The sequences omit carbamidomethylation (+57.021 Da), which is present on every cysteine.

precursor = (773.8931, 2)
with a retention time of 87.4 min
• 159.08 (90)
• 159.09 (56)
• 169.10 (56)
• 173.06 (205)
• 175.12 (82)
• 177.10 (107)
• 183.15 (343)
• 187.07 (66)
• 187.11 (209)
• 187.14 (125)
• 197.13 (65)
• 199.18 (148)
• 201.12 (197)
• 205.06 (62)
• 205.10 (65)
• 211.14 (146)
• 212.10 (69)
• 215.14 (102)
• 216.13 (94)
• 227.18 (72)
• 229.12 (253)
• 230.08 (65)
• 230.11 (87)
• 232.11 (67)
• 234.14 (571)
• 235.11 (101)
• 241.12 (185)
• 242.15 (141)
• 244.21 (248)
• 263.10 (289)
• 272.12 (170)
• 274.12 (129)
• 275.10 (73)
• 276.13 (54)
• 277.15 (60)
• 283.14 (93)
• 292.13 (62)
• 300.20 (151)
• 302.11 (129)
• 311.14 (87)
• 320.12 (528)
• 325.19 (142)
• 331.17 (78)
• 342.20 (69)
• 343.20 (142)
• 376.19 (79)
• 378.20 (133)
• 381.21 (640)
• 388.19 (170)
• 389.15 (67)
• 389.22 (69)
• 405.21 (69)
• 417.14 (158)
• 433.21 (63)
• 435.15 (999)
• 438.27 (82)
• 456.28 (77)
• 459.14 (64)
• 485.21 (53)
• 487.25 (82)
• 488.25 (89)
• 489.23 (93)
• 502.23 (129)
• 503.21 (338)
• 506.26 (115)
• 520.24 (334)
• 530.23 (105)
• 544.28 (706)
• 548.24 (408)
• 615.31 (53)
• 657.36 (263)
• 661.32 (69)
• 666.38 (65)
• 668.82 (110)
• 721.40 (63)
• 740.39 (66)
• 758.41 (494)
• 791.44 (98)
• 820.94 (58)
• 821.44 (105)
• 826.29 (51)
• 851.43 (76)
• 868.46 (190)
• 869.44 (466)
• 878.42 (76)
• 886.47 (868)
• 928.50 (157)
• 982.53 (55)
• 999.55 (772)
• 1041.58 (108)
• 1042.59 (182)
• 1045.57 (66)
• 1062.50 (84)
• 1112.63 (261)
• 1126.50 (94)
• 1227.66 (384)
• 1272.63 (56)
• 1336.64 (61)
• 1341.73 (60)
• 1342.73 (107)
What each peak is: 234.14 (y2); 381.21 (y3); 544.28 (y4); 657.36 (y5); 758.41 (y6); 886.47 (y7); 999.55 (y8); 1112.63 (y9); 1227.66 (y10); 173.06 (b2); 320.12 (b3); 435.15 (b4); 548.24 (b5); 661.32 (b6); 216.13 (y2-H2O); 740.39 (y6-H2O); 868.46 (y7-H2O); 869.44 (y7-NH3); 982.53 (y8-NH3); 302.11 (b3-H2O); 417.14 (b4-H2O); 530.23 (b5-H2O); 292.13 (a3); 520.24 (a5); 177.10 (int GF-CO); 187.14 (int TL-CO); 197.13 (int TL-H2O); 199.18 (int LI-CO); 201.12 (int DL-CO); 205.10 (int GF); 212.10 (int QT-H2O); 215.14 (int TL); 227.18 (int LI); 229.12 (int DL); 230.11 (int QT); 235.11 (int FS); 242.15 (int IQ); 263.10 (int FD); 277.15 (int LY); 283.14 (int YF-CO); 311.14 (int YF); 325.19 (int IQT-H2O); 342.20 (int DLI); 343.20 (int IQT); 376.19 (int FDL); 378.20 (int TLY); 433.21 (int GFDL); 456.28 (int LIQT); 506.26 (int QTLY)
Potential peptides:
1) DGFDLIQTLYFSK [confident]
Modifications: none
Monoisotopic mass: 1545.7715 Da
Precursor error: +0.1 ppm
Intensity explained: 69%
Backbone bonds with an ion: 10 of 12
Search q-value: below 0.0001
Protein match: Uncharacterized protein (EHI_025310, C4M318)
Location: 619-631

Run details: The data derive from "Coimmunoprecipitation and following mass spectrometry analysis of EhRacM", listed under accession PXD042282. The biological material was derived from Entamoeba histolytica HM-1:IMSS. Digestion enzyme: trypsin. Note that the instrument was Orbitrap Fusion Lumos.